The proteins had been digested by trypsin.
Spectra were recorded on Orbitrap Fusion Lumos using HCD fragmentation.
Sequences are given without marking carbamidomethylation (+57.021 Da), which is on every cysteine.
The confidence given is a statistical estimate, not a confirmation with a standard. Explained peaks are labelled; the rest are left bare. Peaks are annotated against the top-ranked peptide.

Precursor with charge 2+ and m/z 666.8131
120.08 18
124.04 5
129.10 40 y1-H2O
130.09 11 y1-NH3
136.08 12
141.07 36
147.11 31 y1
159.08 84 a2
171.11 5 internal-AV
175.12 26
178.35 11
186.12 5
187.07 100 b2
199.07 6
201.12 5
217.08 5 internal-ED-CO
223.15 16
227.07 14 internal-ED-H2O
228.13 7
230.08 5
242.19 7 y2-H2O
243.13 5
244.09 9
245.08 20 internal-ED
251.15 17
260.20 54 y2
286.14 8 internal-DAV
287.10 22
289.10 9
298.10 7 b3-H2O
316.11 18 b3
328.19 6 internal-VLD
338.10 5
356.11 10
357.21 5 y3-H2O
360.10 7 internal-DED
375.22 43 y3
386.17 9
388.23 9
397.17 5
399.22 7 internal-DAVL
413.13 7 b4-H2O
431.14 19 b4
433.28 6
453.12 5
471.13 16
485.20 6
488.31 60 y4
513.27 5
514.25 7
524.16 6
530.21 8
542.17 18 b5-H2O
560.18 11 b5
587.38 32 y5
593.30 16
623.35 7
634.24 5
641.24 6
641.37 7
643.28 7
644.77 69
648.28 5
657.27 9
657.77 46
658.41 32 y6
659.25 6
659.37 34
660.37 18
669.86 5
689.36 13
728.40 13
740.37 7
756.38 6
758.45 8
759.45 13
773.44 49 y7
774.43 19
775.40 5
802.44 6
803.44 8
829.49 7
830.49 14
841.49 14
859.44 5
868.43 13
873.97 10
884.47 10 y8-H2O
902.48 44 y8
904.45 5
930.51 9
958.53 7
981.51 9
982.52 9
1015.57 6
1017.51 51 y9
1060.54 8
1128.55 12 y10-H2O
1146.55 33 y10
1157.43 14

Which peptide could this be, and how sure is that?
GEEDEDAVLDLK - almost certain, 99%

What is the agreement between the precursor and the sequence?
The m/z should be 666.8119 in theory, so the error is +1.8 ppm.

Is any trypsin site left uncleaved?
It has none.